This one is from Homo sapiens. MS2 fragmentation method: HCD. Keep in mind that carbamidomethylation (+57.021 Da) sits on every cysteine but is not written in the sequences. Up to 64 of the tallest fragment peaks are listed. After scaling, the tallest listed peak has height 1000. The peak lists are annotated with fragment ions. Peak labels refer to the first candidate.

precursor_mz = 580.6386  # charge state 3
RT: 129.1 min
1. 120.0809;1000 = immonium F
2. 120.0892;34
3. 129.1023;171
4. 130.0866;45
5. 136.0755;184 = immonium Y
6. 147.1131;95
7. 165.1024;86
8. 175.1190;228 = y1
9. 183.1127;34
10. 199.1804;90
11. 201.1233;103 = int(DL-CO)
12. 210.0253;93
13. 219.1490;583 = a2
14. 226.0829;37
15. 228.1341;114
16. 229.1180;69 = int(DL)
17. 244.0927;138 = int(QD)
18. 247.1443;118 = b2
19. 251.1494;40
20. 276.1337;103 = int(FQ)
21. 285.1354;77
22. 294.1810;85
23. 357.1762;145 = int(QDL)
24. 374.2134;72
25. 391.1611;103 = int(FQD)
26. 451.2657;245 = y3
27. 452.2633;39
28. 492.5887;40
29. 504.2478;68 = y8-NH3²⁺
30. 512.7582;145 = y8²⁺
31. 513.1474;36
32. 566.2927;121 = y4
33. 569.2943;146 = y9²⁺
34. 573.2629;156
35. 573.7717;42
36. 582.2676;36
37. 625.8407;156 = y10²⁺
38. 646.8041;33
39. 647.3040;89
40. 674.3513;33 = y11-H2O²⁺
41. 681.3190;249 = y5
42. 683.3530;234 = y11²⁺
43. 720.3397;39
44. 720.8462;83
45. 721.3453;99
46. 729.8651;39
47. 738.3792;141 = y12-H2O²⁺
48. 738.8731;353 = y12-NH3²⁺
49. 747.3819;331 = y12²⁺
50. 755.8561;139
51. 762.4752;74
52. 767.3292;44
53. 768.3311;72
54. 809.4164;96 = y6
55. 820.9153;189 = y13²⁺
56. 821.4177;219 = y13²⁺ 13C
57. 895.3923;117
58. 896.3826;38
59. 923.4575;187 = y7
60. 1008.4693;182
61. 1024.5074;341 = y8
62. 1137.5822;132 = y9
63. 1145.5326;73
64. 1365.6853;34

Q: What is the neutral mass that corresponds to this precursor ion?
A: The calculation (m/z − 1.00728) × 3 returns 1738.894 Da.

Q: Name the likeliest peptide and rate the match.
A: {"VFQDLLTNKDDYLR": 0.99}

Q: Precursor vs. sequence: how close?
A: Since the calculated m/z is 580.6369, the error works out to +2.9 ppm.

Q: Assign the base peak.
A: The ion immonium F gives the peak at m/z 120.0809; it corresponds to the immonium ion of phenylalanine.

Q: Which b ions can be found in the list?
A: b2.